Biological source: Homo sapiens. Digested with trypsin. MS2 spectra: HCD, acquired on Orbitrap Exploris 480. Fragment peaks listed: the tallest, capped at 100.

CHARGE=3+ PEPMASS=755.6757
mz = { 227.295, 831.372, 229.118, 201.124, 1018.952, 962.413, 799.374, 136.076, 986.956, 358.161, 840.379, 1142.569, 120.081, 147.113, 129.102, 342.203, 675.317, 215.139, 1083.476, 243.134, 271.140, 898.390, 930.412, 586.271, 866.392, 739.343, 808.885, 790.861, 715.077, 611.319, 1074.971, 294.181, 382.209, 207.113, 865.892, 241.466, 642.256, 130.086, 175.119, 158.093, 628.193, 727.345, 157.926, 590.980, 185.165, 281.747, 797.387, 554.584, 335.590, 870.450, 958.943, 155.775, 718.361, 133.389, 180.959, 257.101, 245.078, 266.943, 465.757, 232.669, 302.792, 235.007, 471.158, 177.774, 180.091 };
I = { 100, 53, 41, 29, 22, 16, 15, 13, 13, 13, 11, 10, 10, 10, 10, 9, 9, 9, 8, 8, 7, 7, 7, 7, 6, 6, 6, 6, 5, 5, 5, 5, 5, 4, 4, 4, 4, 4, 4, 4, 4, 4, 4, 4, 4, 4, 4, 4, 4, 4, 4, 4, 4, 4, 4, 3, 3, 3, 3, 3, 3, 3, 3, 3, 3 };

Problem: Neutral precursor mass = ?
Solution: It comes to 2264.005 Da, via (m/z − 1.00728) × 3.

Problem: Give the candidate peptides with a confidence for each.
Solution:
#1 VELEDW[+15.9949]NGRTSTADYAM[+15.9949]FK | 85%

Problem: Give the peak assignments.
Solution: 147.113: y1; 294.181: y2; 675.317: y5; 739.343: y13²⁺; 840.379: y14²⁺; 1018.952: y17²⁺; 1083.476: y18²⁺; 229.118: b2; 342.203: b3; 586.271: b5; 129.102: y1-H2O; 130.086: y1-NH3; 611.319: y5-CH4SO; 797.387: y7-CH4SO; 831.372: y14-H2O²⁺; 986.956: y17-CH4SO²⁺; 1074.971: y18-NH3²⁺; 201.124: a2; 215.139: EL-CO internal; 243.134: EL internal; 245.078: ED internal; 358.161: LED internal; 120.081: imm F; 136.076: imm Y

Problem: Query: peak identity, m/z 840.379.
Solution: The signal at m/z 840.379 is annotated y14²⁺: the last 14 residues (WNGRTSTADYAMFK), charge 2+.

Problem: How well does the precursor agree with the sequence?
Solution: m/z (calc) = 755.6758; error = -0.1 ppm.

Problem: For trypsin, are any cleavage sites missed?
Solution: The sequence shows 1: after R9.

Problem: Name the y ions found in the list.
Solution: y1, y2, y5, y13, y14, y17 and y18.